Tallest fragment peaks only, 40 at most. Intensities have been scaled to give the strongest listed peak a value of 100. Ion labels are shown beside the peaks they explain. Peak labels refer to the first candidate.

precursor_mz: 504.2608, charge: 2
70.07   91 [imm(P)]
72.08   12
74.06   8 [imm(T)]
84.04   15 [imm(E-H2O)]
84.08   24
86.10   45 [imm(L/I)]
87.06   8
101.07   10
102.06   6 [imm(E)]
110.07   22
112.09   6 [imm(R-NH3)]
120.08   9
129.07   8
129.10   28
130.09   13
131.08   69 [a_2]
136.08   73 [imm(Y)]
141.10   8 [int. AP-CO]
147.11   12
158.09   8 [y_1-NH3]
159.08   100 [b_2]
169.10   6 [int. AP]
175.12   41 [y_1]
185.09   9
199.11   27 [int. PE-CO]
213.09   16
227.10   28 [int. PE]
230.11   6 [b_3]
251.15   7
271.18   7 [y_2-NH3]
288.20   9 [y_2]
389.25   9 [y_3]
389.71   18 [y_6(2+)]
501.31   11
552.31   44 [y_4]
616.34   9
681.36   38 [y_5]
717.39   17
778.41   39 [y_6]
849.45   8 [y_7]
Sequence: SAAPEYTLR 99%
Elemental formula: C44H70N12O15
Mass error: -1.3 ppm
Cleavages seen: 7 of 8
Stretches of unproven order: S1-A2

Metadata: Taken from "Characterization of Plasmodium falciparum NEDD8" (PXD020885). Organism: Saccharomyces cerevisiae. The study asks whether Plasmodium falciparum NEDD8 is a functional NEDD8 that conjugates to cullins. HA-tagged PfNEDD8 or yeast Rub1 was expressed in a Saccharomyces cerevisiae rub1 deletion strain, and anti-HA immunoprecipitates were analysed by mass spectrometry in three independent experiments. Immunoprecipitates from the wild type strain served as the negative control. Recorded for this sample: strain: BY4741; material: anti-HA immunoprecipitate of cell lysate; genotype: rub1 deletion expressing HA-tagged P. falciparum NEDD8; treatment: anti-HA immunoprecipitation; medium: YPD; extract: in-gel tryptic digest. Proteolysis: trypsin. Fragmentation: HCD; instrument: Q Exactive HF.